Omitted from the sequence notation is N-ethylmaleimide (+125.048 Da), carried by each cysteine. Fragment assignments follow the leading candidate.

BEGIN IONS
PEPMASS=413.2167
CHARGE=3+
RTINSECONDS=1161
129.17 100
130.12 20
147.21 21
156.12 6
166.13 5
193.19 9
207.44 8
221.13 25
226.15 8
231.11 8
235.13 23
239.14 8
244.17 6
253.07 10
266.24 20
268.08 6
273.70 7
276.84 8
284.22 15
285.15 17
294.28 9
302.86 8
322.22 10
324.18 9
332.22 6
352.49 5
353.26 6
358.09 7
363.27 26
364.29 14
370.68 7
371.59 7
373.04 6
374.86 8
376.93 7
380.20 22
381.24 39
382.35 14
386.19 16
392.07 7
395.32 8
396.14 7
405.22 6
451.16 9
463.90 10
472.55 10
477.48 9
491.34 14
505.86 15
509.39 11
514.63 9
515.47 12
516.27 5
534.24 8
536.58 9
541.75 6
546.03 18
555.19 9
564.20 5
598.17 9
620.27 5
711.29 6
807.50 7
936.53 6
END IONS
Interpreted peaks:
147.21	y1 +K
284.22	y2 +H
381.24	y3 +P
509.39	y4 +K
477.48	y8++
546.03	y9++ +H
285.15	b2 +M(ox)H
386.19	b3 +T
129.17	y1-H2O
266.24	y2-H2O
363.27	y3-H2O
491.34	y4-H2O
353.26	y6-H2O++
382.35	y3 isotope
Best match: M(ox)HTETIKPHK
Posterior probability: 99%
Mods: oxidation on M1; Formula: C53H88N16O16S; Calculated mass: 1236.6285 Da; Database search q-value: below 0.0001

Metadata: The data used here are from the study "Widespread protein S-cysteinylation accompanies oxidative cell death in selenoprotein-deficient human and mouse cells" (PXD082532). The study's record names Homo sapiens and Mus musculus. Recorded for this sample: extract: in-gel tryptic digest. Proteins were proteolysed with trypsin. Instrument: Orbitrap Fusion Lumos (fragmentation by HCD). Fragments were measured at unit resolution, so match them within 0.5 m/z.